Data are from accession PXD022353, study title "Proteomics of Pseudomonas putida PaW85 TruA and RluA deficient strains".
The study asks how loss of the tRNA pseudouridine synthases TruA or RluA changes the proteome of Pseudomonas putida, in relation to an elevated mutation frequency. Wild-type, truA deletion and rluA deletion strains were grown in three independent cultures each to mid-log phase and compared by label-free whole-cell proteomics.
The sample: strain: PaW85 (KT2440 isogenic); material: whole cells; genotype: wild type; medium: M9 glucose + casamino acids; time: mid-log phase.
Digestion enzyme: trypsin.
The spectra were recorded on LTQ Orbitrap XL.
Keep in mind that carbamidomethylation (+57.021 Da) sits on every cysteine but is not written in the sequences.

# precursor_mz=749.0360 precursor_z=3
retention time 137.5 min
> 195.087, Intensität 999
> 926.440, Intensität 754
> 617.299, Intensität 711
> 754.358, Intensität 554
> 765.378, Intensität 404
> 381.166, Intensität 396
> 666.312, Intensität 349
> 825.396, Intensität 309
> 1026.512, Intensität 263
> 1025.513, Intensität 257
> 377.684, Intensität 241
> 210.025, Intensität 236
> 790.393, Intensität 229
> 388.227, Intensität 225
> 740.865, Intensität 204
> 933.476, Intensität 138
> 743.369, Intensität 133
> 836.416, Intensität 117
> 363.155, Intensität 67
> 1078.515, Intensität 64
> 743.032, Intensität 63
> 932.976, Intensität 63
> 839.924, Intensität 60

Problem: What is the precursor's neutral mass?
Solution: 2244.086 Da [(m/z − 1.00728) × 3].

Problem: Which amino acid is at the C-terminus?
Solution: The residue is arginine (R).

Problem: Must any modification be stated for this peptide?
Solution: No modifications to list.

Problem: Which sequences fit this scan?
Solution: HGWWVVAQQQVTAHGGDVNR - almost certain

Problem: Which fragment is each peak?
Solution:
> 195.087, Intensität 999 b2
> 926.440, Intensität 754 y9
> 617.299, Intensität 711 y6
> 754.358, Intensität 554 y7
> 765.378, Intensität 404 b6
> 381.166, Intensität 396 b3
> 666.312, Intensität 349 b5
> 825.396, Intensität 309 y8
> 1026.512, Intensität 263 y10 isotope
> 1025.513, Intensität 257 y10
> 377.684, Intensität 241 y7(2+)
> 210.025, Intensität 236 unassigned
> 790.393, Intensität 229 y15(2+)
> 388.227, Intensität 225 y3
> 740.865, Intensität 204 y14(2+)
> 933.476, Intensität 138 y17(2+) isotope
> 743.369, Intensität 133 p-17(3+)
> 836.416, Intensität 117 b7
> 363.155, Intensität 67 b3-18
> 1078.515, Intensität 64 unassigned
> 743.032, Intensität 63 p-18(3+)
> 932.976, Intensität 63 y17(2+)
> 839.924, Intensität 60 y16(2+)

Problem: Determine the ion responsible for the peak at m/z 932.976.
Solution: The peak at m/z 932.976 is the ion y17(2+), which here means the last 17 residues (WVVAQQQVTAHGGDVNR), charge 2+.

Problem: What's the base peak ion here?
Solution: Peak m/z 195.087 -> b2: the first 2 residues (HG), charge 1+.